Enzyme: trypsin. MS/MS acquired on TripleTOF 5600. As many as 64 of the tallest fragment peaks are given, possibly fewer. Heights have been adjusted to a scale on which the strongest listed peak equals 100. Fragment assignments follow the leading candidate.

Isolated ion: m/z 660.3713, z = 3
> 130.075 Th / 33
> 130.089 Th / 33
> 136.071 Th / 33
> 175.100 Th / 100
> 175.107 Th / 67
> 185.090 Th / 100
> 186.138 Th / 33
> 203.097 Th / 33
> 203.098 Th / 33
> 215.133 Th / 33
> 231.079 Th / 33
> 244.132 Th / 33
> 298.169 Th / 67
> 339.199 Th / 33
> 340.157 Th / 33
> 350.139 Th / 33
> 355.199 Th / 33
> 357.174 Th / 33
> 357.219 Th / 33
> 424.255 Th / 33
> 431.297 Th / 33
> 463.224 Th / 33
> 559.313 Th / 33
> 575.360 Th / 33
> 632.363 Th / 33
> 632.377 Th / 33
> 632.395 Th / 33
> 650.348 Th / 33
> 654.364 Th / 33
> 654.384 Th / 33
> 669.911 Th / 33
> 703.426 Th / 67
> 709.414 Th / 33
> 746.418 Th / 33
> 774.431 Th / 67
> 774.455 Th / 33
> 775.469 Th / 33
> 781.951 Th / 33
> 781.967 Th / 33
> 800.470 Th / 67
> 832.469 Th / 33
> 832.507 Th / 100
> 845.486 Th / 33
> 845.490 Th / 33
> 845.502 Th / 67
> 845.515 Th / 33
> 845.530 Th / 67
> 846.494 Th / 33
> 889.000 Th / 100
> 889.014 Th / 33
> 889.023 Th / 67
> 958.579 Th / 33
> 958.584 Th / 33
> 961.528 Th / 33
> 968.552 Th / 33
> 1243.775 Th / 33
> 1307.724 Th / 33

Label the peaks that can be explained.
y4 (431.297) | y6 +GS (575.360) | y7 +G (632.377) | y8 +A (703.426) | y9 +A (774.455) | y10 +A (845.486) | y11 +L (958.579) | y14 +TM[Oxidation]T (1307.724) | y14++ (654.364) | y16++ +AI (746.418) | y17++ +A (781.951) | y18++ +T (832.469) | y19++ +L (889.000) | b6 (559.313) | y1-NH3 (130.089) | y18-CH4SO++ (800.470) | b2-H2O (185.090) | b7-H2O (654.384) | a2 (175.107) | internal-TAA (244.132) | internal-TM[Oxidation]T (350.139) | internal-LTAA (357.219) | internal-ITM[Oxidation]T (463.224)

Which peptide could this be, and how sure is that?
1) TTLTAAITM[Oxidation]TLAAAGGSVGKK: 99%

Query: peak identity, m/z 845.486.
m/z 845.486 is y10: the last 10 residues (AAAGGSVGKK), charge 1+.

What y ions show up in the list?
y4, y6, y7, y8, y9, y10, y11, y14, y16, y17, y18 and y19.

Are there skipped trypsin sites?
1 skipped, after K20.

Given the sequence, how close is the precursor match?
A theoretical m/z of 660.3662 puts the error at +7.7 ppm.